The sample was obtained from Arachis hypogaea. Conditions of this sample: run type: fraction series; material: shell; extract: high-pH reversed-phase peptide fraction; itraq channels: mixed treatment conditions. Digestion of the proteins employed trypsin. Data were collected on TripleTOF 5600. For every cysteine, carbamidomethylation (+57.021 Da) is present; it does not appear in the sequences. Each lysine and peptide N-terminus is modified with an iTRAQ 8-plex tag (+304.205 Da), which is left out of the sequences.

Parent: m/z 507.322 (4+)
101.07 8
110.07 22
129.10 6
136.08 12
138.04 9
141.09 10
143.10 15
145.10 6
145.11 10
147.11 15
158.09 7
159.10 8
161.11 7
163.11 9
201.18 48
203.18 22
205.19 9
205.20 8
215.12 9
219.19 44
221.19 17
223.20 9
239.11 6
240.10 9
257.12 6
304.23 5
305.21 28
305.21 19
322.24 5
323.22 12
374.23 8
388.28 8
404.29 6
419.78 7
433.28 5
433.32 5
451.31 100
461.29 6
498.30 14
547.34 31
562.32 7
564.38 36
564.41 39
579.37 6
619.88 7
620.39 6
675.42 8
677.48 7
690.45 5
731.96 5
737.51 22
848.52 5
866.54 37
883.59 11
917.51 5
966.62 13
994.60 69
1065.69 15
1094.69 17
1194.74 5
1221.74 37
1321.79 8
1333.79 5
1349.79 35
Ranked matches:
1) KEQVQQIIK (very strong, 99%)
Elemental formula: C70[13C]21H160N23[15N]3O24
Calculated mass: 2025.2714 Da
Explained intensity: 44%
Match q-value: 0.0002
Precursor neutral mass: 2025.259 Da
Order taken from the database: none
Peaks accounted for: 451.31: y1 +K, 564.41: y2 +I, 677.48: y3 +I, 737.51: b1 +K, 866.54: b2 +E, 994.60: b3 +Q, 547.34: b4^2 +V, 1221.74: b5 +Q, 1349.79: b6 +Q, 675.42: b6^2, 731.96: b7^2 +I, 966.62: a3, 1321.79: a6, 257.12: internal QQ, 101.07: Imm-Q, 305.21: tag ion